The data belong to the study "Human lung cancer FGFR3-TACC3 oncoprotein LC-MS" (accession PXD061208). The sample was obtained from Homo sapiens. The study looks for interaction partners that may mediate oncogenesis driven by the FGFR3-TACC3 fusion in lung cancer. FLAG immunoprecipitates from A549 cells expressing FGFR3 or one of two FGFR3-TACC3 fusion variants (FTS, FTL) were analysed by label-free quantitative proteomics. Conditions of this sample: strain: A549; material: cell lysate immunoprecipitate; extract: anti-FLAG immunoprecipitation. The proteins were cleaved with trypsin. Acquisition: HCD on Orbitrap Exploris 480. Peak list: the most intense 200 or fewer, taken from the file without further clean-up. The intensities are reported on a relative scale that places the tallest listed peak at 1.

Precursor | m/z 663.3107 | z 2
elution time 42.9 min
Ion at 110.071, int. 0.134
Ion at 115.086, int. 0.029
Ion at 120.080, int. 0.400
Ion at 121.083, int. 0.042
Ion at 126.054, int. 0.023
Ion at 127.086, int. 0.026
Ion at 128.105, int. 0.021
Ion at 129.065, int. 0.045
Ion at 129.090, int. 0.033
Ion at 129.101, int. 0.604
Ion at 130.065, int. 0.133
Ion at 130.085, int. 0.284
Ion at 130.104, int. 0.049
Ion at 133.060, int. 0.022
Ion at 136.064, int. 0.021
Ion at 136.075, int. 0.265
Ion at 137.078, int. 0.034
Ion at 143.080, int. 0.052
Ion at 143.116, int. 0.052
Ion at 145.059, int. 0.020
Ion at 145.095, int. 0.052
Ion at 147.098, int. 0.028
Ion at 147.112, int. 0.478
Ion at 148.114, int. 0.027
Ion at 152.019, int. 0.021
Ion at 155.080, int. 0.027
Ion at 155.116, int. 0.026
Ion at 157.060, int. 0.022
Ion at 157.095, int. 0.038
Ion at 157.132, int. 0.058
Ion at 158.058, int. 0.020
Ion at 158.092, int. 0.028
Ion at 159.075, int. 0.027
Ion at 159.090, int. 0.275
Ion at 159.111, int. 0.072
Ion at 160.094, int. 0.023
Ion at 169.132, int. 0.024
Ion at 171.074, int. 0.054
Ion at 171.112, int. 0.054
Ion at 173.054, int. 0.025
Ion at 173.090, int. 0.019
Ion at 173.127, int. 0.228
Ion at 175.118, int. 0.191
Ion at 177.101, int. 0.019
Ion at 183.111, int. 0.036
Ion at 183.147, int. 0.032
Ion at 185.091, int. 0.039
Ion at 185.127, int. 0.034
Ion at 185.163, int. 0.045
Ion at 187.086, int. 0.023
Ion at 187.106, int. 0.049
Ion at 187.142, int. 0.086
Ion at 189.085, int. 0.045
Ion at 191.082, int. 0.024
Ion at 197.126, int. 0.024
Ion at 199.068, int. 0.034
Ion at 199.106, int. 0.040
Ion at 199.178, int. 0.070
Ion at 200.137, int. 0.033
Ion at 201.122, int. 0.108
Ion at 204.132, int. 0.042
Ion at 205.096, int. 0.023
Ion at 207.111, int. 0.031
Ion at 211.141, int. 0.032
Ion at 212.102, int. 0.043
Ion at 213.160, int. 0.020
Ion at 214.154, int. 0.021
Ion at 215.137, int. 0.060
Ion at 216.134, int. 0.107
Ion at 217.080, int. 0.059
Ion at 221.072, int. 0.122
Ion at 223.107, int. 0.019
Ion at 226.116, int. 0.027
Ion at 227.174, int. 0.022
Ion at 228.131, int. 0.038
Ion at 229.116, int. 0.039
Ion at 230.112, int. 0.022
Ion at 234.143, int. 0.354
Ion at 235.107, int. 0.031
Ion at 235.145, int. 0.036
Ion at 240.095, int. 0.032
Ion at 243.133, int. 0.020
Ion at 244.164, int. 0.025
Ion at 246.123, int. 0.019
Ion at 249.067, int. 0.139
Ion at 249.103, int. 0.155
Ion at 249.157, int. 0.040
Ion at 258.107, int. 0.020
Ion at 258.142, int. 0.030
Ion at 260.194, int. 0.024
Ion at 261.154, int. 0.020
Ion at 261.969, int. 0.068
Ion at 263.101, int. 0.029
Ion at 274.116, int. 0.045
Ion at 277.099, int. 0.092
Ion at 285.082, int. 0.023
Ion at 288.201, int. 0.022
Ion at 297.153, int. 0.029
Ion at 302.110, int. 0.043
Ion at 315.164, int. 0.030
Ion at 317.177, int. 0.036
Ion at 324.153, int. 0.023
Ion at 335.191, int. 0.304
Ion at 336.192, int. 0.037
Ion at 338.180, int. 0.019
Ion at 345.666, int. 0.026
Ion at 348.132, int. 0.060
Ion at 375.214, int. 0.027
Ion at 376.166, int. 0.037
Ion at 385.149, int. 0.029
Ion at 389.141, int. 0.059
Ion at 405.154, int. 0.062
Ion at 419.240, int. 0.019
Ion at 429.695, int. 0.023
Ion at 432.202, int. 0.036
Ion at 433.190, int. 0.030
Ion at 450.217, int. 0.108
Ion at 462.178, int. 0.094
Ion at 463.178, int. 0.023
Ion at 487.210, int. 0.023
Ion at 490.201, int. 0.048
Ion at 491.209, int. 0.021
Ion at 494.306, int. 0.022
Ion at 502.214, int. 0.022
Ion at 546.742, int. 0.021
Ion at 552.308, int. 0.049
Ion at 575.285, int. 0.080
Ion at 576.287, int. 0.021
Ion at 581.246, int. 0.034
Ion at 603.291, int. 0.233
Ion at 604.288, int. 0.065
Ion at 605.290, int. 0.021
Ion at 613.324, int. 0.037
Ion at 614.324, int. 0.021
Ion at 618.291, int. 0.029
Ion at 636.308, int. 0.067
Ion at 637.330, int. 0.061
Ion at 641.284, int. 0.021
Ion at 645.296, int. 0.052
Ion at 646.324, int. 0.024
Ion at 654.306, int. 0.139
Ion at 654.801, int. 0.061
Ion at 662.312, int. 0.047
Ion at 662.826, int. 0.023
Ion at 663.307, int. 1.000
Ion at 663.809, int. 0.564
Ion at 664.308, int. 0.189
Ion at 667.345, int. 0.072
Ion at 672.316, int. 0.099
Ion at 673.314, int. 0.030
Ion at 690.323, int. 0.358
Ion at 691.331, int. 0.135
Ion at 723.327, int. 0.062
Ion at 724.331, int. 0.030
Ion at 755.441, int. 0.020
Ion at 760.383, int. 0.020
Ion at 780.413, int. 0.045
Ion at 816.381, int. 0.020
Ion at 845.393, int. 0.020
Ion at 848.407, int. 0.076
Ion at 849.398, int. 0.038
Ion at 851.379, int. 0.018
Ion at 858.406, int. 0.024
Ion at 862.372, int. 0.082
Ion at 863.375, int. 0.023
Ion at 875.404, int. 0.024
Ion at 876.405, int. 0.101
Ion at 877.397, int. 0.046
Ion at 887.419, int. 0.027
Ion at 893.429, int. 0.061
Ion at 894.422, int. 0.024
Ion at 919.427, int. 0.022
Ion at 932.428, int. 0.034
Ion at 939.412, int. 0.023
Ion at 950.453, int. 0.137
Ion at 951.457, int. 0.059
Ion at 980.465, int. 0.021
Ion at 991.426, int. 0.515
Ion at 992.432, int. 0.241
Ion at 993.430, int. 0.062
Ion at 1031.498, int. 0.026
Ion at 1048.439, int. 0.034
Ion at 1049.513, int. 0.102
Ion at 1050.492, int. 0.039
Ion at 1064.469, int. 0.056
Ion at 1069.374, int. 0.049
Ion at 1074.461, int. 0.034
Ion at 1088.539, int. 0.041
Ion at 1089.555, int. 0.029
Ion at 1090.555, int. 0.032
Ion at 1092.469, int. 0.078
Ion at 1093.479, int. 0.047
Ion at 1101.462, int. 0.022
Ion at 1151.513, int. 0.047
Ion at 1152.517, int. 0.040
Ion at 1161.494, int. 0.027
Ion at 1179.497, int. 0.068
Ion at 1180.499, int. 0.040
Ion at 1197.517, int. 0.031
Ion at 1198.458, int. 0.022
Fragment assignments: none made
Rank 1: no confident match